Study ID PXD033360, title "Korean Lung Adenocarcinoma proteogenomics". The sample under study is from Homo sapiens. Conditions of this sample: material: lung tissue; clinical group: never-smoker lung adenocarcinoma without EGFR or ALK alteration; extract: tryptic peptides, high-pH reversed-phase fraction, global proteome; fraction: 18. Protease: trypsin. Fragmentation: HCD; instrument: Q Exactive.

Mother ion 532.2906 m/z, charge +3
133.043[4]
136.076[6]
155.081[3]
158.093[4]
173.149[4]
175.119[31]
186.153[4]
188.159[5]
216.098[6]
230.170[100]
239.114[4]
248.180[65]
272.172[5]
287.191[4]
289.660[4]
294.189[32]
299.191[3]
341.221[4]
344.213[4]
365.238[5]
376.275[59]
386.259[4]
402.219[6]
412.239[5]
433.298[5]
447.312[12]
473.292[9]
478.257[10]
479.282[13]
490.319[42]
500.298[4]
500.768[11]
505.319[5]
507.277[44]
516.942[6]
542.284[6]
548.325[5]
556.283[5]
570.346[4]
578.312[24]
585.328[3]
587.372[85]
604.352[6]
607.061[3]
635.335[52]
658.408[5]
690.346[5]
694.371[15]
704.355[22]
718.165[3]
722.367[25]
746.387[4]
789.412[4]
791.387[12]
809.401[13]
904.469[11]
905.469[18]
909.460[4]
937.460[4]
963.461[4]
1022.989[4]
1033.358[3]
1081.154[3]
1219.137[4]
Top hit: [+229.1629]-GGYAGSSQAPNK[+229.1629] (0.99)
Mods: a TMT 6/10/11-plex tag on the N-terminus and a TMT 6/10/11-plex tag on K12
Chemical formula: C63[13C]8H113N17[15N]2O22
Calculated mass: 1593.8517 Da
Mass error: -1.1 ppm
Matched intensity: 67%
Cleavages seen: 11 of 11
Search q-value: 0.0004
Protein match: Ubiquitin-associated protein 2 (UBAP2, Q5T6F2)
Location: 982-993
Species: Homo sapiens
Measured neutral mass: 1593.850 Da
Order not shown by the fragments: none
Peak labels: 136.076 (Imm-Y), 216.098 (internal SQ), 230.170 (whole tag), 287.191 (b1), 294.189 (y3²⁺), 344.213 (b2), 376.275 (y1), 473.292 (y2-NH3), 479.282 (a3), 490.319 (y2), 500.768 (y8-NH3²⁺), 507.277 (b3), 570.346 (y3-NH3), 578.312 (b4), 587.372 (y3), 635.335 (b5), 658.408 (y4), 694.371 (a6), 704.355 (b6-H2O), 722.367 (b6), 791.387 (b7-H2O), 809.401 (b7), 909.460 (a8), 937.460 (b8)